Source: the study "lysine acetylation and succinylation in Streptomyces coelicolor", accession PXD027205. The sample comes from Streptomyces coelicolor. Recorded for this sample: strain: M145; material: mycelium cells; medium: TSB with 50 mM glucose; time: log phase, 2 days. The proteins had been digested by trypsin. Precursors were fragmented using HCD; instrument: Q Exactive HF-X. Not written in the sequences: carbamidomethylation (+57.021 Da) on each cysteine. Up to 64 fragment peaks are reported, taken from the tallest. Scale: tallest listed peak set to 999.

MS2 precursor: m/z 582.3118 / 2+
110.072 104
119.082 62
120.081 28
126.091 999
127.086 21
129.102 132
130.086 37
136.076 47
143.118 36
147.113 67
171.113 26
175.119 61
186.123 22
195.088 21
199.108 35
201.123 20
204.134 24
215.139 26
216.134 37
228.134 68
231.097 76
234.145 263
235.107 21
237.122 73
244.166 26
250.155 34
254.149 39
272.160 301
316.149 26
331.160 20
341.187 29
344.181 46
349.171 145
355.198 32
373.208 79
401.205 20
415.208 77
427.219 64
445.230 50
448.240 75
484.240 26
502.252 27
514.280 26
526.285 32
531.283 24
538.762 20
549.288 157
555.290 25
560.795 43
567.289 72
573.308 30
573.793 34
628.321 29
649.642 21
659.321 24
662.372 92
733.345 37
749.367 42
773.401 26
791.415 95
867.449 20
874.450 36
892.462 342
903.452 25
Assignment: TK(+42.01)TEITVDSK
Confidence: very high, 99%
Elemental formula: C49H86N12O20 | Theoretical neutral mass: 1162.6081 Da | Intensity explained: 73% | Protein match: Gp5/Type VI secretion system Vgr protein OB-fold domain-containing protein (SCO4246, Q9L0P5) | Location: 520-529 | Measured neutral mass: 1162.609 Da | Order taken from the database: T1-K2
Annotation: 126.091 (immonium K(ac)-NH3) | 892.462 (y(8)) | 272.160 (b(2)) | 234.145 (y(2)) | 549.288 (y(5)) | 349.171 (y(3)) | 129.102 (y(1)-H2O) | 791.415 (y(7)) | 662.372 (y(6)) | 373.208 (b(3)) | 231.097 (TE internal) | 448.240 (y(4)) | 147.113 (y(1)) | 445.230 (TEIT internal) | 344.181 (TEI internal) | 254.149 (b(2)-H2O) | 130.086 (y(1)-NH3) | 216.134 (y(2)-H2O) | 143.118 (immonium K(ac)) | 874.450 (y(8)-H2O) | 573.793 (p-NH3++) | 355.198 (b(3)-H2O) | 573.308 (p-H2O++) | 502.252 (b(4)) | 484.240 (b(4)-H2O) | 316.149 (TVD internal) | 773.401 (y(7)-H2O) | 244.166 (a(2)) | 215.139 (IT internal) | 331.160 (y(3)-H2O) | 201.123 (TV internal) | 401.205 (K(+42.01)TE internal)